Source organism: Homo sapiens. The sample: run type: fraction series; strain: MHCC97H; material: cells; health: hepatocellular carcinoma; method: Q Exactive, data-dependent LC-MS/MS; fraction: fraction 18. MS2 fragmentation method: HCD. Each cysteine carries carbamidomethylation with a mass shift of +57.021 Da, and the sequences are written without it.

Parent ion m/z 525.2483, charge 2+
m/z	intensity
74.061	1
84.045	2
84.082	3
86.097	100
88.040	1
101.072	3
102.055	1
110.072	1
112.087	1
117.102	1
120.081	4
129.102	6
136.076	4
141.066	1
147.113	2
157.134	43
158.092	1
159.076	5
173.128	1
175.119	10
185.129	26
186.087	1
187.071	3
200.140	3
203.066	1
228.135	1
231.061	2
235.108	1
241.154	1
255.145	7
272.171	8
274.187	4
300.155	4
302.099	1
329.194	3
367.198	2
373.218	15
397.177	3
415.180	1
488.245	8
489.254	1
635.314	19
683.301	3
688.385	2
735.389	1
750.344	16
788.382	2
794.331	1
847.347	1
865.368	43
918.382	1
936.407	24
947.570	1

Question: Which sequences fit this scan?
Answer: LADDFDTPR
Chance of being right: 0.99

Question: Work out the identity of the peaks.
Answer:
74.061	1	immonium T
84.045	2	unassigned
84.082	3	unassigned
86.097	100	immonium L/I
88.040	1	immonium D
101.072	3	unassigned
102.055	1	unassigned
110.072	1	unassigned
112.087	1	immonium R-NH3
117.102	1	unassigned
120.081	4	immonium F
129.102	6	unassigned
136.076	4	unassigned
141.066	1	unassigned
147.113	2	unassigned
157.134	43	a2
158.092	1	y1-NH3
159.076	5	internal AD-CO
173.128	1	unassigned
175.119	10	y1
185.129	26	b2
186.087	1	unassigned
187.071	3	internal AD
200.140	3	unassigned
203.066	1	internal DD-CO
228.135	1	unassigned
231.061	2	internal DD
235.108	1	unassigned
241.154	1	unassigned
255.145	7	y2-NH3
272.171	8	y2
274.187	4	unassigned
300.155	4	b3
302.099	1	internal ADD
329.194	3	unassigned
367.198	2	unassigned
373.218	15	y3
397.177	3	b4-H2O
415.180	1	b4
488.245	8	y4
489.254	1	unassigned
635.314	19	y5
683.301	3	unassigned
688.385	2	unassigned
735.389	1	unassigned
750.344	16	y6
788.382	2	unassigned
794.331	1	unassigned
847.347	1	y7-H2O
865.368	43	y7
918.382	1	unassigned
936.407	24	y8
947.570	1	unassigned